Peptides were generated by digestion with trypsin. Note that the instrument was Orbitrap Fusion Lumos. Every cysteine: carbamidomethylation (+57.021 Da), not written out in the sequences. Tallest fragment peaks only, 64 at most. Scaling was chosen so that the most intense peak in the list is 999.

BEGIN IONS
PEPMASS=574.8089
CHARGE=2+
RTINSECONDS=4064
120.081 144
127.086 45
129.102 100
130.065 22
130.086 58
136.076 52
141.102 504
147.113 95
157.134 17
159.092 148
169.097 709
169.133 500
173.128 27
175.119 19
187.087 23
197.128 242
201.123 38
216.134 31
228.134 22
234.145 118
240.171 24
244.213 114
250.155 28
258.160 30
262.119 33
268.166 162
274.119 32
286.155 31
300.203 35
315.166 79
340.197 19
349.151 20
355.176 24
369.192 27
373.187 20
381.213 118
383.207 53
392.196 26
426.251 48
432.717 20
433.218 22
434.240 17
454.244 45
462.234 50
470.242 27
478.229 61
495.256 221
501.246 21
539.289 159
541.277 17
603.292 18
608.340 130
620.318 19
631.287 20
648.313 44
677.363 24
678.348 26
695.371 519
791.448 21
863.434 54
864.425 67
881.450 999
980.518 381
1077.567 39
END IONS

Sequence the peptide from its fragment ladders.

With a charge of 2+, the precursor at m/z 574.8089 amounts to 1147.603 Da as a neutral molecule.

Reading from the C-terminal end, the y series starts at water plus a proton (19.018):
y1 147.113: +128.095 = K
y2 234.145: +87.032 = S
y3 381.213: +147.068 = F
y4 495.256: +114.043 = N
y5 608.340: +113.084 = L/I
y6 695.371: +87.031 = S
y7 881.450: +186.079 = W
y8 980.518: +99.068 = V
y9 1077.567: +97.049 = P
Last y -> MH+ (whole peptide): 71.04 = A

The b ladder begins at 1.007 (a proton) and is read from the N-terminus:
b2 169.097: +168.090 = a gap that could be A + P
b3 268.166: +99.069 = V
b4 454.244: +186.078 = W
b5 541.277: +87.033 = S

Matched to APVWSINFSK, 1147.603 Da calc. Note that the steps do not separate L from I.

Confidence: 99%
Fragment assignments: 881.45 [y7], 169.10 [b2], 695.37 [y6], 141.10 [a2], 169.13 [PV-28 internal], 980.52 [y8], 197.13 [PV internal], 495.26 [y4], 268.17 [b3], 539.29 [y9(2+)], 159.09 [immonium W], 120.08 [immonium F], 608.34 [y5], 234.15 [y2], 381.21 [y3], 129.10 [y1-18], 147.11 [y1], 315.17 [SIN internal], 864.43 [y7-17], 478.23 [y4-17], 130.09 [y1-17], 863.43 [y7-18], 383.21 [PVW internal], 462.23 [SINF internal], 426.25 [a4], 454.24 [b4], 1077.57 [y9], 201.12 [SI internal], 262.12 [NF internal], 274.12 [WS internal], 286.16 [VW internal], 216.13 [y2-18], 258.16 [VW-28 internal], 250.16 [b3-18], 173.13 [SI-28 internal], 470.24 [PVWS internal], 678.35 [y6-17], 355.18 [VWS-18 internal], 240.17 [a3], 677.36 [y6-18], 433.22 [y7-17(2+) iso1], 228.13 [IN internal], 501.25 [WSIN internal], 373.19 [VWS internal], 432.72 [y7-17(2+)], 349.15 [NFS internal], 541.28 [b5]